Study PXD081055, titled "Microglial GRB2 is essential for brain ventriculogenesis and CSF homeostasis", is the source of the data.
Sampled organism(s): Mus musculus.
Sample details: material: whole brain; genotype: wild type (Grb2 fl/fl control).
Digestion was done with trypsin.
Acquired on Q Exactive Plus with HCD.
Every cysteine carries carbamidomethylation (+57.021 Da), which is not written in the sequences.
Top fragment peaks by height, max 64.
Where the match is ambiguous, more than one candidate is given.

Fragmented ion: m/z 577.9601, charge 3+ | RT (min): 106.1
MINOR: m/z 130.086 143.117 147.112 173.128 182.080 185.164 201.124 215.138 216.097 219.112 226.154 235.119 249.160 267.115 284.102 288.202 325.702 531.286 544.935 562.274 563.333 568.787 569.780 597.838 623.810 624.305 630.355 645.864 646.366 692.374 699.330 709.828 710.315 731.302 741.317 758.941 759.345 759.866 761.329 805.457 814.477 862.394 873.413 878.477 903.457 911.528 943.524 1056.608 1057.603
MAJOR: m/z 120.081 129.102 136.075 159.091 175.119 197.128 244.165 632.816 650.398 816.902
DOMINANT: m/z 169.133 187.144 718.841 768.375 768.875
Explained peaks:
120.08: immonium F
169.13: a2
175.12: y1
197.13: b2
288.20: y2
544.94: y14+++
563.33: y4
568.79: y9++
623.81: y10-H2O++
624.31: y10-NH3++
632.82: y10++
692.37: y5
718.84: y12++
759.87: y13-NH3++
768.38: y13++
768.88: y13++ M+1
805.46: y6
816.90: y14++
Putative peptide: VPVGDQPPDIEFQIR plus a sodium ion in place of a proton (+21.982 Da), site not determined
ID confidence: good
Protein match: Dynamin-1 (Dnm1, P39053)
Measured neutral mass: 1730.858 Da